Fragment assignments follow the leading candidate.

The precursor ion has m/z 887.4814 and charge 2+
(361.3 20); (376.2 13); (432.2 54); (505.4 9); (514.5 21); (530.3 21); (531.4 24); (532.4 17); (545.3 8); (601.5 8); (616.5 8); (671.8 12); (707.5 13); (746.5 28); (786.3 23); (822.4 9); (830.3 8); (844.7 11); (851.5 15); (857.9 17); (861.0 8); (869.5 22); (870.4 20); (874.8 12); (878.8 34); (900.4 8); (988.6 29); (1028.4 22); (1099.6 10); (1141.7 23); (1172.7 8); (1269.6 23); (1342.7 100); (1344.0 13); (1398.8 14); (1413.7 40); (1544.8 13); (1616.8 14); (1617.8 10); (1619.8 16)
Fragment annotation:
  361.3 b1
  376.2 y1
  432.2 b2
  505.4 y2
  671.8 y9^2
  707.5 y10^2
  746.5 y4
  786.3 b5
  878.8 p-H2O^2
  900.4 b6
  988.6 y6
  1028.4 b7
  1099.6 y7-H2O
  1141.7 b8
  1269.6 b9
  1342.7 y9
  1398.8 b10
  1413.7 y10
Ranking:
  (+229.16)-MAPQENQLQEK(+229.16): near certain
Modifications: a TMT 6/10/11-plex tag on the N-terminus and a TMT 6/10/11-plex tag on K11 | Elemental formula: C70[13C]8H130N18[15N]2O24S | Error: -0.8 ppm | Intensity explained: 61% | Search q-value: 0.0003 | From protein: DNA repair protein XRCC4 (XRCC4, Q13426) | Position in protein: 286-296 | Neutral mass: 1772.948 Da | Residues whose order the peaks leave open: P3-E5

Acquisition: Sample origin: Homo sapiens. Conditions of this sample: fraction: 18. Digestion protease: trypsin. Recorded with CID fragmentation (instrument: Orbitrap Fusion Lumos). The fragment scans are low resolution (about ±0.5 m/z).